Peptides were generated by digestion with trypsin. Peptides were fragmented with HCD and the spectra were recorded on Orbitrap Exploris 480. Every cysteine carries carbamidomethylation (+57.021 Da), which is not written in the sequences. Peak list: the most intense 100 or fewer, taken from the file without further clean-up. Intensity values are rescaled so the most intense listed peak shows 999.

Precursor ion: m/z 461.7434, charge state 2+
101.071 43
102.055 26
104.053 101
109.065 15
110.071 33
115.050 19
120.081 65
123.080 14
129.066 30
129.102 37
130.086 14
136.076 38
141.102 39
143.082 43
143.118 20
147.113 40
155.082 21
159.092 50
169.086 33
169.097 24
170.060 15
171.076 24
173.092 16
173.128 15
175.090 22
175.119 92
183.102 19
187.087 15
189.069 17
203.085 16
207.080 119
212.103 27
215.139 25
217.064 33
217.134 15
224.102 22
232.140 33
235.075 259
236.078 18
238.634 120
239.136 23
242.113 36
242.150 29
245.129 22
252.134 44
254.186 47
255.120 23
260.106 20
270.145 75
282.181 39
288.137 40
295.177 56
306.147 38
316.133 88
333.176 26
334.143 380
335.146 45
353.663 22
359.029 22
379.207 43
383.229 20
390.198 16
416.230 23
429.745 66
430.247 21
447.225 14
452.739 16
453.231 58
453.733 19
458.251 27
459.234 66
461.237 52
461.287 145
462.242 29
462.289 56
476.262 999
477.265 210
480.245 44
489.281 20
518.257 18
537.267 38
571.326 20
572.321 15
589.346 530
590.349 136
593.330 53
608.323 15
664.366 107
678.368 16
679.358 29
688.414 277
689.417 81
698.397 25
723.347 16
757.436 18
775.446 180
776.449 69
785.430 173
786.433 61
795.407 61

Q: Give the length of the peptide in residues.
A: Its length is 8 residues.

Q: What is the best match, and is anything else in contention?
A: M(+15.99)SVLPFGR
Confidence: 0.99

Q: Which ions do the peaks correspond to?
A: 104.053 immonium M, 120.081 immonium F, 171.076 b2-CH4SO, 175.119 y1, 207.080 a2, 217.064 b2-H2O, 217.134 internal PF-CO, 232.140 y2, 235.075 b2, 236.078 b2 iso1, 238.634 y4^2+, 239.136 y4^2+ iso1, 245.129 internal PF, 270.145 b3-CH4SO, 295.177 y5^2+, 306.147 a3, 316.133 b3-H2O, 334.143 b3, 335.146 b3 iso1, 379.207 y3, 383.229 b4-CH4SO, 429.745 precursor-CH4SO^2+, 430.247 precursor-CH4SO^2+ iso1, 447.225 b4, 452.739 precursor-H2O^2+, 453.231 precursor-NH3^2+, 453.733 precursor-NH3^2+ iso1, 458.251 y4-H2O, 459.234 y4-NH3, 476.262 y4, 477.265 y4 iso1, 572.321 y5-NH3, 589.346 y5, 590.349 y5 iso1, 688.414 y6, 689.417 y6 iso1, 757.436 y7-H2O, 775.446 y7, 776.449 y7 iso1

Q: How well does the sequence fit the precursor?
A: m/z (calc) = 461.7444; error = -2.1 ppm.

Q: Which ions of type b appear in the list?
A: b2, b3 and b4.

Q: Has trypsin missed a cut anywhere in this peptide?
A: No.